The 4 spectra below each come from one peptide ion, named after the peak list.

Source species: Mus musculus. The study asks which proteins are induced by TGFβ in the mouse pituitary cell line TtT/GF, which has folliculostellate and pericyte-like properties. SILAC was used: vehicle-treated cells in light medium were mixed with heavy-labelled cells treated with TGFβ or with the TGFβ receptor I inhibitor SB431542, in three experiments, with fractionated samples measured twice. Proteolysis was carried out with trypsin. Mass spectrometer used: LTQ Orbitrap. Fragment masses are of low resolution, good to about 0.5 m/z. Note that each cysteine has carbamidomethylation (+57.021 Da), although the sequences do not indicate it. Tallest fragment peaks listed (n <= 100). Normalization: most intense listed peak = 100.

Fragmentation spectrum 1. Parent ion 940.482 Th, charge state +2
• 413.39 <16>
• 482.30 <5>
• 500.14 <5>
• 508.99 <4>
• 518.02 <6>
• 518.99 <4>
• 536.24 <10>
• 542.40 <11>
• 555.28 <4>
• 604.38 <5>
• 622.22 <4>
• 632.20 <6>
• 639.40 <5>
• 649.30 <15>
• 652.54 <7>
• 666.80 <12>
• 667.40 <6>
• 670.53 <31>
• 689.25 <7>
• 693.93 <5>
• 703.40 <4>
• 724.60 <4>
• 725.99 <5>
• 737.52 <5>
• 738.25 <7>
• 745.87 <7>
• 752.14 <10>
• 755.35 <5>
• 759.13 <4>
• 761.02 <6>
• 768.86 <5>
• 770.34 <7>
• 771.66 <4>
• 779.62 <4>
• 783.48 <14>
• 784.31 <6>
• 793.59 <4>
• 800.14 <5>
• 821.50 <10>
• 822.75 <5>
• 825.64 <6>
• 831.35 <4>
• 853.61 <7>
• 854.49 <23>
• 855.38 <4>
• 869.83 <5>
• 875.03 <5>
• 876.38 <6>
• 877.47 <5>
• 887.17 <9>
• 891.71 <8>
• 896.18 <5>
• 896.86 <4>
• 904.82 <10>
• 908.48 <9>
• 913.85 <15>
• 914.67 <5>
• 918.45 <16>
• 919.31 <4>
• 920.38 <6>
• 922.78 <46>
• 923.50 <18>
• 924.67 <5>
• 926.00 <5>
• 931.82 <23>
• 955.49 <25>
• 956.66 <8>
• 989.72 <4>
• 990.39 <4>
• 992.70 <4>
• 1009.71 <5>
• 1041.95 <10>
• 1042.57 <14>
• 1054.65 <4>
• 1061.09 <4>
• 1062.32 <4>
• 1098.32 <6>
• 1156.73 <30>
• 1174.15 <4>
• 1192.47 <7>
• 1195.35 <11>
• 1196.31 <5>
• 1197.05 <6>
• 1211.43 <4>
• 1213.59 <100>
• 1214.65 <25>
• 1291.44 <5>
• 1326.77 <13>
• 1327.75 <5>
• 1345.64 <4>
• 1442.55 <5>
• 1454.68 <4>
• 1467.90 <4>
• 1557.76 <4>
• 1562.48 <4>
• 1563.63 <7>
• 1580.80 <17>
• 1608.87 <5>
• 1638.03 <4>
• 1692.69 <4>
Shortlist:
- MSSTFIGNSTAIQELFK[+6.0201] [high]
Ions assigned:
| m/z | ion |
|---|---|
| 413.39 | y3 |
| 542.40 | y4 |
| 670.53 | y5 |
| 783.48 | y6 |
| 854.49 | y7 |
| 955.49 | y8 |
| 1042.57 | y9 |
| 1156.73 | y10 |
| 1213.59 | y11 |
| 1326.77 | y12 |
| 875.03 | y16^2 |
| 667.40 | b6 |
| 1580.80 | b15 |
| 536.24 | b5-H2O |
| 649.30 | b6-H2O |
| 908.48 | b9-NH3 |
| 639.40 | a6 |
| 931.82 | p-H2O^2 |
| 784.31 | y6 iso1 |
| 855.38 | y7 iso1 |
| 956.66 | y8 iso1 |
| 1214.65 | y11 iso1 |
| 1327.75 | y12 iso1 |

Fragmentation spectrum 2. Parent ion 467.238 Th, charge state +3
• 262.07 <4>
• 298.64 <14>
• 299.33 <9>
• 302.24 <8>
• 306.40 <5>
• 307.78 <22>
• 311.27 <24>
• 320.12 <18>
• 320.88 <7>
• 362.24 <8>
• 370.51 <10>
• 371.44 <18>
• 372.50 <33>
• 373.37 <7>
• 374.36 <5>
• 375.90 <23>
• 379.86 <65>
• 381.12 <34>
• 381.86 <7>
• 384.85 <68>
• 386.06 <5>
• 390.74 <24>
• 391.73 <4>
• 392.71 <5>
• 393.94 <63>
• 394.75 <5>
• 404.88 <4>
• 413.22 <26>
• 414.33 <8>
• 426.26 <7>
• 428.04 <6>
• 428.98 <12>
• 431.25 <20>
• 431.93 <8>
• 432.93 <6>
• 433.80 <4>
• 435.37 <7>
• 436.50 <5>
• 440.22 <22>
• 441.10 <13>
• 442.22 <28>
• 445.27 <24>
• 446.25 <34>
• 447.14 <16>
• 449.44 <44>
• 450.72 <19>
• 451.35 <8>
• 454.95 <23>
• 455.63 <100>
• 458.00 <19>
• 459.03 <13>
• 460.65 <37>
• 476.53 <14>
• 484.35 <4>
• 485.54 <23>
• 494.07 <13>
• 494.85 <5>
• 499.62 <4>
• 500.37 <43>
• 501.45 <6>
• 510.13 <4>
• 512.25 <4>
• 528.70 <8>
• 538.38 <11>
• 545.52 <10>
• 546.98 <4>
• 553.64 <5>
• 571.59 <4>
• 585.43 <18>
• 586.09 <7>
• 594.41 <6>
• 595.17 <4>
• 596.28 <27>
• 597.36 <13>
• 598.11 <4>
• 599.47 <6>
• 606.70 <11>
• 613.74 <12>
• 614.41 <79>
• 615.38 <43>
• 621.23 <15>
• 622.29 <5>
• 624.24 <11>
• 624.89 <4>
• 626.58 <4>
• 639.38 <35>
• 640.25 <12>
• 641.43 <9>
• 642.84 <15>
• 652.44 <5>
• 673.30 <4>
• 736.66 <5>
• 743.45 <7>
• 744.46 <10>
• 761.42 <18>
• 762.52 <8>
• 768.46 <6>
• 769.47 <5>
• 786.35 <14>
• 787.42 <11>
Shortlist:
- GIHETTFNSIM[+15.9949]K[+6.0201] [high]
Ions assigned:
| m/z | ion |
|---|---|
| 413.22 | y3 |
| 500.37 | y4 |
| 614.41 | y5 |
| 761.42 | y6 |
| 381.12 | y6^2 |
| 639.38 | b6 |
| 320.12 | b6^2 |
| 786.35 | b7 |
| 393.94 | b7^2 |
| 450.72 | b8^2 |
| 384.85 | b7-H2O^2 |
| 414.33 | y3 iso1 |
| 501.45 | y4 iso1 |
| 640.25 | b6 iso1 |
| 762.52 | y6 iso1 |

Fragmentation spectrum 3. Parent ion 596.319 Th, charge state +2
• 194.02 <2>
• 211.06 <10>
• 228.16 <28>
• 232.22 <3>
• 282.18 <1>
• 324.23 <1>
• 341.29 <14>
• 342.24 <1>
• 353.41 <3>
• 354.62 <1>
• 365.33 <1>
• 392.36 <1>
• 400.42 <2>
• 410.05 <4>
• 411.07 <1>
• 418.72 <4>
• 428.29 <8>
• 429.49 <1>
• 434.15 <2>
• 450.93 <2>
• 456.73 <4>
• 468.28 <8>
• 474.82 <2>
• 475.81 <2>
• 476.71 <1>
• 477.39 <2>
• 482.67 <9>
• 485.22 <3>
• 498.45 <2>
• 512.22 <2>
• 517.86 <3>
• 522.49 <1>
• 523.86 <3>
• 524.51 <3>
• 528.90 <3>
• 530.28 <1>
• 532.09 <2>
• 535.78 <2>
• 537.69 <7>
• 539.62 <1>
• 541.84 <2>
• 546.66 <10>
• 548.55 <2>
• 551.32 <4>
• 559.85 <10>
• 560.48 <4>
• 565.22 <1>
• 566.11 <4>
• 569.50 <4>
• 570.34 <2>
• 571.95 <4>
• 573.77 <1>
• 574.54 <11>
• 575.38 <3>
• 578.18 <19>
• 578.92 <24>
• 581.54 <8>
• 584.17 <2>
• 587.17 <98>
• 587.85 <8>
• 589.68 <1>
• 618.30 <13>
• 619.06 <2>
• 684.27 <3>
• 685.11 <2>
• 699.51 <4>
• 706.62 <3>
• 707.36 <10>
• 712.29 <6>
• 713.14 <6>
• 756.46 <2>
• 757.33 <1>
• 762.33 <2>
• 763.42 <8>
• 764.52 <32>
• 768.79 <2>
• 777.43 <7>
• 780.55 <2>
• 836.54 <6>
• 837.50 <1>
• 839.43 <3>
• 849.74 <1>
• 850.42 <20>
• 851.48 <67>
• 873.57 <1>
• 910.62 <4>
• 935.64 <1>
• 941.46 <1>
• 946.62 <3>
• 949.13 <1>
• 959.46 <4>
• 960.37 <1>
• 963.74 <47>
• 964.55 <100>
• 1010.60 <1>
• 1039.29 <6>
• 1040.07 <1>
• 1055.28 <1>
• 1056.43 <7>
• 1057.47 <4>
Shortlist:
- VQLSGPQEAEK[+6.0201] [high]
Ions assigned:
| m/z | ion |
|---|---|
| 707.36 | y6 |
| 764.52 | y7 |
| 851.48 | y8 |
| 964.55 | y9 |
| 482.67 | y9^2 |
| 228.16 | b2 |
| 341.29 | b3 |
| 428.29 | b4 |
| 485.22 | b5 |
| 839.43 | b8 |
| 910.62 | b9 |
| 946.62 | y9-H2O |
| 211.06 | b2-NH3 |
| 468.28 | b5-NH3 |
| 587.17 | p-H2O^2 |

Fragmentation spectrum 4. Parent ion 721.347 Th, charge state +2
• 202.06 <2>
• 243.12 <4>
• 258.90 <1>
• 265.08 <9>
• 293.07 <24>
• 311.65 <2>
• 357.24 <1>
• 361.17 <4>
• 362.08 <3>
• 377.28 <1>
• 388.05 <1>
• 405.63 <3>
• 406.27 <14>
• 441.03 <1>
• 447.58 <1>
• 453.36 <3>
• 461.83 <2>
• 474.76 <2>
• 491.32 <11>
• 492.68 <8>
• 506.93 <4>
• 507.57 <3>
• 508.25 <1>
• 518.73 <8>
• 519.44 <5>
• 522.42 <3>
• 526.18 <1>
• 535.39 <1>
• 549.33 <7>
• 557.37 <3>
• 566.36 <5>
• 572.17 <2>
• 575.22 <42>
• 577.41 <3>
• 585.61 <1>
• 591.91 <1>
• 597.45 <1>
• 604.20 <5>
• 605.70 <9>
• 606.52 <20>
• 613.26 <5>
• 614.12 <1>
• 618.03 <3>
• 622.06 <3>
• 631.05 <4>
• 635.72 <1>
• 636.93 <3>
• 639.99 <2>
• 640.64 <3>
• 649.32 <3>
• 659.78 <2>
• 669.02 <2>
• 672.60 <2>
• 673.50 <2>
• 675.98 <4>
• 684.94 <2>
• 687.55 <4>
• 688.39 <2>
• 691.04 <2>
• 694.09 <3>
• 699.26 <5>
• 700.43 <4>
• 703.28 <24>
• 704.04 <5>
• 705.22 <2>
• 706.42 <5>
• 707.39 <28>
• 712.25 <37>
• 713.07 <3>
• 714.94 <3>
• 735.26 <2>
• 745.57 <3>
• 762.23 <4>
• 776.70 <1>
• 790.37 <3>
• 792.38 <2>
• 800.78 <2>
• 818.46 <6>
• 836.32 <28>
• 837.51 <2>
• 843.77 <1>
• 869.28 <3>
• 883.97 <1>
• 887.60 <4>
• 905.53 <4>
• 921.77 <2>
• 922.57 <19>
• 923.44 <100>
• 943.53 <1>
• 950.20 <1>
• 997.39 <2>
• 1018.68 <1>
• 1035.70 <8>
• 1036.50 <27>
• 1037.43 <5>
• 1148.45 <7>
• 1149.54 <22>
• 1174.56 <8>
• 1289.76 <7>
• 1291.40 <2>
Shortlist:
- YELISETGGSHDK[+6.0201] [high]
Ions assigned:
| m/z | ion |
|---|---|
| 549.33 | y5 |
| 707.39 | y7 |
| 923.44 | y9 |
| 1036.50 | y10 |
| 518.73 | y10^2 |
| 1149.54 | y11 |
| 575.22 | y11^2 |
| 639.99 | y12^2 |
| 293.07 | b2 |
| 406.27 | b3 |
| 519.44 | b4 |
| 1174.56 | b11 |
| 1289.76 | b12 |
| 905.53 | y9-H2O |
| 265.08 | a2 |
| 491.32 | a4 |
| 922.57 | a9 |
| 606.52 | b5 or y6 |
| 836.32 | y8 or b7 |
| 712.25 | p-H2O^2 |